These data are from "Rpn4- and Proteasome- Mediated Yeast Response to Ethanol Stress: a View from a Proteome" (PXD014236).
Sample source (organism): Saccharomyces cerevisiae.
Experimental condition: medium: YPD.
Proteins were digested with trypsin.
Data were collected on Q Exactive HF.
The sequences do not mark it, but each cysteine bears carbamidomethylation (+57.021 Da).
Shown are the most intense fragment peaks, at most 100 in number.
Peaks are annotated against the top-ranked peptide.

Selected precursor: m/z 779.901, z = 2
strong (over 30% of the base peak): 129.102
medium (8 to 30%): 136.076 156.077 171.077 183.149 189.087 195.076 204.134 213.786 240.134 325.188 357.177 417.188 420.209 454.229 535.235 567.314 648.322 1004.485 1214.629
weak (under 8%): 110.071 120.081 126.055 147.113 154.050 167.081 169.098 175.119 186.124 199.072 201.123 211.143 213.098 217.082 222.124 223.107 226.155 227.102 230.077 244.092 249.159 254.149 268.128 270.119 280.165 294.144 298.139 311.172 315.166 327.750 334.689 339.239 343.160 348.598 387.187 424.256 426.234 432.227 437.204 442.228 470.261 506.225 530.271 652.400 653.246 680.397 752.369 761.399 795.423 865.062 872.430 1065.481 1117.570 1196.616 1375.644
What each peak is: 129.10 (y1-18), 147.11 (y1), 186.12 (y2-18), 189.09 (a2), 199.07 (b2-18), 204.13 (y2), 217.08 (b2), 315.17 (y3-18), 325.19 (PIN internal), 339.24 (KPI internal), 357.18 (INE internal), 420.21 (y4), 442.23 (b4), 454.23 (PINE internal), 470.26 (INEI internal), 535.24 (y5), 567.31 (PINEI internal), 648.32 (y6), 680.40 (PINEIL internal), 761.40 (y7), 872.43 (y8-18), 1004.49 (y9), 1117.57 (y10), 1196.62 (y11-18), 1214.63 (y11)
Plausible peptides:
- SEKPINEILDSEGK	0.99
Elemental formula: C66H111N17O26
Intensity explained: 58%
From protein: Twinfilin-1 (TWF1, P53250)
Protein's organism: Saccharomyces cerevisiae
Neutral mass: 1557.787 Da
Residues whose order the peaks leave open: S1-E2, N6-E7, S11-E12